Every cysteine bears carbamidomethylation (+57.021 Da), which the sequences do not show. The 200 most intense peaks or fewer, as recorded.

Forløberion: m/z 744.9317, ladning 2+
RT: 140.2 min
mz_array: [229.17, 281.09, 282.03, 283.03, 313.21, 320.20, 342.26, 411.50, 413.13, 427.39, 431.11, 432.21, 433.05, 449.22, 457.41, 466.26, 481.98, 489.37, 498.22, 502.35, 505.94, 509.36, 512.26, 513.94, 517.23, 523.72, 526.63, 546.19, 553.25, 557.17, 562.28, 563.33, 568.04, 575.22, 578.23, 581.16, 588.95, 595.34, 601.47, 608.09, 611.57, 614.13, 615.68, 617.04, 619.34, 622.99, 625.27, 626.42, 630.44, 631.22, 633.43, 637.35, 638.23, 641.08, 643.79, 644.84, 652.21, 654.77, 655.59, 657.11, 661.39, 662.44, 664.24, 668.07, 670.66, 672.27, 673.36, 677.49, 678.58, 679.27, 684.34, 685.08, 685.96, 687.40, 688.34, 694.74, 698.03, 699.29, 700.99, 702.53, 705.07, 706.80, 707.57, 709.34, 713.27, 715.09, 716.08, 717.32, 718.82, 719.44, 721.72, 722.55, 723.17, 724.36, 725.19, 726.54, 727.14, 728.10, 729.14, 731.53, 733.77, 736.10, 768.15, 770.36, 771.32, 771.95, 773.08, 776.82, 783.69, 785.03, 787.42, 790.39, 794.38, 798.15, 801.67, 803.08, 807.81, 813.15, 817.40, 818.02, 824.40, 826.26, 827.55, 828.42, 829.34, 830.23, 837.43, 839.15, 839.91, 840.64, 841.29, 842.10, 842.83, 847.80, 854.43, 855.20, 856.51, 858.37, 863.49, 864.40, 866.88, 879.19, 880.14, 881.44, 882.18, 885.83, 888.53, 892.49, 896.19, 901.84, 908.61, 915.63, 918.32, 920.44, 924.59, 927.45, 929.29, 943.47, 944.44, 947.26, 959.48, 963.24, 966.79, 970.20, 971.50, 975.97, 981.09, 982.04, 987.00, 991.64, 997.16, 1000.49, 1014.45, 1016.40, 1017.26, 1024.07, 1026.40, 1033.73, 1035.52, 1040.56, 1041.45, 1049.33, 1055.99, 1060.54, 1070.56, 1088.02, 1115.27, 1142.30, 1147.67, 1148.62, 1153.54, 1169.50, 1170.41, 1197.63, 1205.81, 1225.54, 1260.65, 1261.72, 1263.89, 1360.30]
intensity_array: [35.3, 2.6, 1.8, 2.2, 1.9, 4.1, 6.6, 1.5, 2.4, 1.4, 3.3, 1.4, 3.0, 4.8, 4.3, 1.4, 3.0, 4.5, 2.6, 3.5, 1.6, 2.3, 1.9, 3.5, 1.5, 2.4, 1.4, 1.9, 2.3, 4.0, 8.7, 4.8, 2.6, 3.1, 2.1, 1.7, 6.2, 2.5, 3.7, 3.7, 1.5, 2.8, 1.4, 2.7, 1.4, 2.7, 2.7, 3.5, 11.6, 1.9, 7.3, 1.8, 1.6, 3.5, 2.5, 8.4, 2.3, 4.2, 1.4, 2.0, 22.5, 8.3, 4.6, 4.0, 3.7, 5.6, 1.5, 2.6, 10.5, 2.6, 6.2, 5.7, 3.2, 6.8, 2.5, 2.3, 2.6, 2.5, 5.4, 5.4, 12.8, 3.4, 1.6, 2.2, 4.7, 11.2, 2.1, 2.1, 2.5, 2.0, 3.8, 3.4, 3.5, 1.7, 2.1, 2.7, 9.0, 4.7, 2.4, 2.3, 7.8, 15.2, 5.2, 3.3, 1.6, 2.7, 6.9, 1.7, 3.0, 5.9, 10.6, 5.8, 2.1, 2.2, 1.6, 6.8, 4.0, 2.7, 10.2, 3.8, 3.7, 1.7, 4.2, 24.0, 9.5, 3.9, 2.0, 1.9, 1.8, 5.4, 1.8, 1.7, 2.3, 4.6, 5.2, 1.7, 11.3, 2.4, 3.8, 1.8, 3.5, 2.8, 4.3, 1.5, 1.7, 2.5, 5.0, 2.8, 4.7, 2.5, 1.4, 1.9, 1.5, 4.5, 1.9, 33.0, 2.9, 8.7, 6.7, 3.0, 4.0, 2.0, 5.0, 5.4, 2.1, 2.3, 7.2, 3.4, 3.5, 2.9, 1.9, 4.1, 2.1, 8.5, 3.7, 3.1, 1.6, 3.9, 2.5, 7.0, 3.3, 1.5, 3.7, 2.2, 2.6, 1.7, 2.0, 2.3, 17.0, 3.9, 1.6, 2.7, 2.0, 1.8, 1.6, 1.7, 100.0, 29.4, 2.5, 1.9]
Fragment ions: 229.17 y2 +PL; 342.26 y3 +I; 489.37 y4 +F; 633.43 y6 +SG; 863.49 y8 +MV; 991.64 y9 +K; 498.22 b5; 626.42 b6 +K; 856.51 b8 +MV; 943.47 b9 +S; 1000.49 b10 +G; 1147.67 b11 +F; 1260.65 b12 +I; 828.42 a8; 736.10 precursor-H2O²⁺; 864.40 y8 M+1; 944.44 b9 M+1; 1148.62 b11 M+1; 1261.72 b12 M+1
Call: AIVDVKMVSGFIPL (confidence 99%)
Formula: C70H117N15O18S
Matched intensity: 30%
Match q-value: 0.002

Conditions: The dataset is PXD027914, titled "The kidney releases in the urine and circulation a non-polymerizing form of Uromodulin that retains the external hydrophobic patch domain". In terms of species, the sample is from Homo sapiens. Conditions of this sample: method: Orbitrap Fusion Lumos, chymotrypsin digest, CID. The digest was prepared with chymotrypsin. Peptide fragmentation: CID. Fragment m/z values are accurate only to about 0.5.